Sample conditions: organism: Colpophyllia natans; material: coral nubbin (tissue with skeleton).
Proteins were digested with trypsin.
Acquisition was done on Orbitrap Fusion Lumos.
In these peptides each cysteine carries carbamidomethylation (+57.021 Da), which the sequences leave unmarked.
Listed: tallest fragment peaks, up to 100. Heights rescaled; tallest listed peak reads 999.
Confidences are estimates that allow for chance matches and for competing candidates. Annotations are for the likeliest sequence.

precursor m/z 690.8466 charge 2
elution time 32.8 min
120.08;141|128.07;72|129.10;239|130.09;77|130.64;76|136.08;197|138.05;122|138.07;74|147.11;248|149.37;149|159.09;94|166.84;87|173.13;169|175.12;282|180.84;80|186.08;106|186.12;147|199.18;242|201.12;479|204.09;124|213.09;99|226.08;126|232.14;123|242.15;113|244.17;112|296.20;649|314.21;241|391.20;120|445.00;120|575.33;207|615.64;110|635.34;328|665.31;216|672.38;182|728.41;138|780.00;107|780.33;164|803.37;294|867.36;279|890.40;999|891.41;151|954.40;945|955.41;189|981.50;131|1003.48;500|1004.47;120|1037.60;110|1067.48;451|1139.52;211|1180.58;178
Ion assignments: 175.12 is y1 +R; 232.14 is y2 +G; 665.31 is y6; 780.33 is y7 +D; 867.36 is y8 +S; 954.40 is y9 +S; 1067.48 is y10 +I; 201.12 is b2 +IS; 314.21 is b3 +I; 803.37 is y8-64; 890.40 is y9-64; 1003.48 is y10-64; 296.20 is b3-18; 173.13 is a2
Likeliest peptide: ISIISSDSQAM[Oxidation]GR, confident, 99%
Formula: C55H97N17O22S
Monoisotopic mass: 1379.6715 Da
Bonds covered: 8 of 12
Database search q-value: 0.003
Neutral mass: 1379.679 Da
Order not fixed by the main ion series: I1-S2, S8-M11